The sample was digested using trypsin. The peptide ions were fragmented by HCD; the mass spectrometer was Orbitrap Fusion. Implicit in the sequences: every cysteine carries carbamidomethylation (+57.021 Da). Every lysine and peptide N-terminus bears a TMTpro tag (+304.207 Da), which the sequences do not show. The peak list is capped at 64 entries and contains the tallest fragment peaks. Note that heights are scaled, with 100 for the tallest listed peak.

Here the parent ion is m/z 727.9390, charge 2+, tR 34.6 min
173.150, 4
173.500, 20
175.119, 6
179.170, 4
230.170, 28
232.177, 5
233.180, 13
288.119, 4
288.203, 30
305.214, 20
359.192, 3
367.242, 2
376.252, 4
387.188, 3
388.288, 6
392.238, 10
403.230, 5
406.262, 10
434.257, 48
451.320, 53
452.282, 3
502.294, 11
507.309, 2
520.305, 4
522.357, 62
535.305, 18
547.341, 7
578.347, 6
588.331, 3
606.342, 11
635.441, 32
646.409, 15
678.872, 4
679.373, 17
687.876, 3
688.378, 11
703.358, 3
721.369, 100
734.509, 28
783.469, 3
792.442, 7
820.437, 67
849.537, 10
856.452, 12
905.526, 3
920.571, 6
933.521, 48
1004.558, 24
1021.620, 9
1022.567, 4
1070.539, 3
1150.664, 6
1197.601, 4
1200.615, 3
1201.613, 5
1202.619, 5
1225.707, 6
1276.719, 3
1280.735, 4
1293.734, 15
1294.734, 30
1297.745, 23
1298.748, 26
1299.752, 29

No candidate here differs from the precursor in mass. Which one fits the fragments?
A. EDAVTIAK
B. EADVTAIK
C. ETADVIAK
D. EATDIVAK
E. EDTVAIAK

Option: C; peptide: ETADVIAK. Matched b and y ions per candidate: 8 for A, 6 for B, 14 for C, 10 for D and 8 for E.

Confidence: 0.99
Peak identities:
internal-TAD 288.119
whole tag 305.214
internal-TADV 387.188
a1 406.262
b1 434.257
y1 451.320
y6-NH3++ 452.282
a2 507.309
y2 522.357
b2 535.305
a3 578.347
b3-H2O 588.331
b3 606.342
y3 635.441
b4-H2O 703.358
b4 721.369
y4 734.509
a5 792.442
b5 820.437
y5 849.537
a6 905.526
y6 920.571
b6 933.521
b7 1004.558
y7 1021.620